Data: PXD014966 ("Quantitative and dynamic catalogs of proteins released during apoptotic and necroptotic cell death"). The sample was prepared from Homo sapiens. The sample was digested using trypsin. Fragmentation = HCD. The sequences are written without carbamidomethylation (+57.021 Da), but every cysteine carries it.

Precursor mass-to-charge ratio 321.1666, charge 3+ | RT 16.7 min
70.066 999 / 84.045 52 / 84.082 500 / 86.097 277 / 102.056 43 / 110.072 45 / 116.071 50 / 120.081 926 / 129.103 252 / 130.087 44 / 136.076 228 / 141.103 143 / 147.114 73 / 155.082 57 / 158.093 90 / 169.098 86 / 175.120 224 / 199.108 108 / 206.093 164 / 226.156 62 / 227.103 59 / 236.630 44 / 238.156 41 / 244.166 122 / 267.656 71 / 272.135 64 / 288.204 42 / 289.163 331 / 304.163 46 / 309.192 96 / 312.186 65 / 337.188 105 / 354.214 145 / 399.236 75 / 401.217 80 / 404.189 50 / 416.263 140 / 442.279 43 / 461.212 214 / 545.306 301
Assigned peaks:
175.120	y1 +R
289.163	y2 +N
404.189	y3 +D
461.212	y4 +G
354.214	b4
158.093	y1-NH3
272.135	y2-NH3
337.188	b4-NH3
169.098	b4-NH3^2
155.082	internal PG
70.066	Imm-P
84.082	Imm-K-NH3
120.081	Imm-F
Likeliest peptide: KAPGFGDNR (firm)
Mods: none
Chemical formula: C41H64N14O13
Monoisotopic mass: 960.4777 Da
Share of listed intensity explained: 58%
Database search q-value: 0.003
Species: Homo sapiens
Observed mass: 960.478 Da
Cleavage: one end was not made by the enzyme